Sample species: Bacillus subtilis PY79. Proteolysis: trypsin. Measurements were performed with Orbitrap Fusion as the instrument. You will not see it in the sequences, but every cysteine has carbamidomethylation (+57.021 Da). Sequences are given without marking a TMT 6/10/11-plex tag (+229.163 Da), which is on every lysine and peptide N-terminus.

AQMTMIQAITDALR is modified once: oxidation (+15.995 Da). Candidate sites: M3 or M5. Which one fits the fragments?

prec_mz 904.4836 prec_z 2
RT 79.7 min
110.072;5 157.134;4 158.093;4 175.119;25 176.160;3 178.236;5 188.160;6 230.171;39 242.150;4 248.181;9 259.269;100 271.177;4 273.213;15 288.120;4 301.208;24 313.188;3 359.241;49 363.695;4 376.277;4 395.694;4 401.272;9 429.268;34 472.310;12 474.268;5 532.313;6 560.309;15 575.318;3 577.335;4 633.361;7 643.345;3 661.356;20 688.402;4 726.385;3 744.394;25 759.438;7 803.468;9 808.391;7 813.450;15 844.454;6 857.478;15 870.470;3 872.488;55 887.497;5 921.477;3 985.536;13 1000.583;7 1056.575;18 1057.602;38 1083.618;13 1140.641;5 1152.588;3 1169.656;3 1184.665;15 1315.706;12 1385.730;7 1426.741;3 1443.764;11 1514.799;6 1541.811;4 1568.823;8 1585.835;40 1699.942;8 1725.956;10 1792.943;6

AQMTM[Oxidation]IQAITDALR, modified at M5. ion(s): b3 at 560.309 and b4 at 661.356 | fits: M5 | does not fit: M3.

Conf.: 99%
Matched peaks: 158.093 y1-17; 175.119 y1; 230.171 tag ion; 271.177 y2-17; 273.213 a1; 288.120 int(TDA); 301.208 b1; 313.188 int(IQA); 359.241 y3; 401.272 a2; 429.268 b2; 474.268 y4; 532.313 a3; 560.309 b3; 575.318 y5; 633.361 a4; 643.345 b4-18; 661.356 b4; 688.402 y6; 744.394 b5-64; 759.438 y7; 808.391 b5; 857.478 b6-64; 870.470 y8-17; 872.488 precursor-64^2+; 887.497 y8; 921.477 b6; 985.536 b7-64; 1000.583 y9; 1056.575 b8-64; 1083.618 y10-64; 1169.656 b9-64; 1184.665 y11-64; 1315.706 y12-64; 1385.730 b11-64; 1443.764 y13-64